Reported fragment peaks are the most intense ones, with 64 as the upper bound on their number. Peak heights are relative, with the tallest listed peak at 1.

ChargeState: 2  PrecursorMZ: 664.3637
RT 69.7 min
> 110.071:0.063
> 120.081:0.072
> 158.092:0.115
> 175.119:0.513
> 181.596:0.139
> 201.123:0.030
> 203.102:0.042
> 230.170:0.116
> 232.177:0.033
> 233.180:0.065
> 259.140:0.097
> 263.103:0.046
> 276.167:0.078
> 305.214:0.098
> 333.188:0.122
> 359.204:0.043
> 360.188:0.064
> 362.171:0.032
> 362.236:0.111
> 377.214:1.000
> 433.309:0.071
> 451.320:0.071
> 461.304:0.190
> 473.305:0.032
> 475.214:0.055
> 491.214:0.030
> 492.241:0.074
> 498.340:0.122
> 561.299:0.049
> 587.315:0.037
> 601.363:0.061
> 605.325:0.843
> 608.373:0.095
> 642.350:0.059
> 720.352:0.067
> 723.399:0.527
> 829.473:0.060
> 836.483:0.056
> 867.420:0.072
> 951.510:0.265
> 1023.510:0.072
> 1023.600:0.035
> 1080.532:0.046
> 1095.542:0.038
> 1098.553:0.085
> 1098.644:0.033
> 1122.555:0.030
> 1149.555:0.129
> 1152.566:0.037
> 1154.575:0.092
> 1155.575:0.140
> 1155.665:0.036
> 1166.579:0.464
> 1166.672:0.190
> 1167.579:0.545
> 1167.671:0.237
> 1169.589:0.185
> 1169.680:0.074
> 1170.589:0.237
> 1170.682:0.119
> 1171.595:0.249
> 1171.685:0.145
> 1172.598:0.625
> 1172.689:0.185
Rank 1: (tmtpro)-GVFDLDTTR (confidence 0.99)
Mods: a TMTpro tag on the N-terminus
Chemical formula: C52[13C]7H95N13[15N]2O19
Calculated mass: 1326.7104 Da
Precursor mass error: +1.8 ppm
Intensity explained: 48%
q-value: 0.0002
Protein: Probable imidazolonepropionase (Amdhd1, Q9DBA8)
Precursor neutral mass: 1326.713 Da
Order not fixed by the main ion series: none
Fragment matches: 175.12 y_1, 276.17 y_2, 377.21 y_3, 492.24 y_4, 605.33 y_5, 720.35 y_6, 867.42 y_7, 362.24 b_1, 461.30 b_2, 608.37 b_3, 723.40 b_4, 836.48 b_5, 951.51 b_6, 158.09 y_1-NH3, 259.14 y_2-NH3, 359.20 y_3-H2O, 360.19 y_3-NH3, 475.21 y_4-NH3, 587.32 y_5-H2O, 433.31 a_2, 203.10 int TT, 263.10 int FD, 362.17 int VFD, 491.21 int FDLD, 120.08 immonium F, 305.21 whole tag

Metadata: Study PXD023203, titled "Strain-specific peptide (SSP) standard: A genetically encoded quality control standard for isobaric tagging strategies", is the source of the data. The sample originates from Mus musculus. The protease used was trypsin. Fragmentation was carried out by HCD, with Orbitrap Eclipse as the instrument.